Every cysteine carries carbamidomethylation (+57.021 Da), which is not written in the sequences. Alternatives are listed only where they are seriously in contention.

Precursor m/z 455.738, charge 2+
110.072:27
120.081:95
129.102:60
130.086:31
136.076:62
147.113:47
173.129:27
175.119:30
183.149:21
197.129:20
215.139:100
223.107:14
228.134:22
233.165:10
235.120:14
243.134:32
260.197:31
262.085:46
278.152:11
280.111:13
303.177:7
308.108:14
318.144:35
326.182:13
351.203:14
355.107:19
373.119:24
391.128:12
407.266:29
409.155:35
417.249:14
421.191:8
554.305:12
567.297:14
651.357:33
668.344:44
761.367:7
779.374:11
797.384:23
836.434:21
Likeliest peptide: LETCFLK
Assignment confidence: 99%
PTMs: only the fixed ones
Formula: C41H67N9O12S
Theoretical neutral mass: 909.4630 Da
Intensity explained: 61%
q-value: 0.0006
Taxon: Mus musculus
Observed mass: 909.461 Da
Residues the ladder does not order: none
Annotated peaks:
  215.139 a2+
  120.081 F immonium
  129.102 y1-H2O+
  147.113 y1+
  262.085 internal TC
  668.344 y5+
  409.155 internal TCF
  243.134 b2+
  130.086 y1-NH3+
  260.197 y2+
  407.266 y3+
  373.119 internal ETC-H2O
  797.384 y6+
  308.108 internal CF
  567.297 y4+
  280.111 internal CF-CO
  391.128 internal ETC
  779.374 y6-H2O+
  421.191 internal CFL

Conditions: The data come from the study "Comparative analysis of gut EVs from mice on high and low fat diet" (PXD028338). Sample species: Mus musculus. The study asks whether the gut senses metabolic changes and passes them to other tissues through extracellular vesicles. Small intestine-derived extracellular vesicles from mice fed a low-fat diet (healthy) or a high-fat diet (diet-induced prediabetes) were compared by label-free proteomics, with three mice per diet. The sample: material: small intestine-derived extracellular vesicles; treatment: high-fat diet; extract: ultracentrifugation and sucrose cushion EV pellet. The digestion used trypsin. Instrument of acquisition: Q Exactive HF.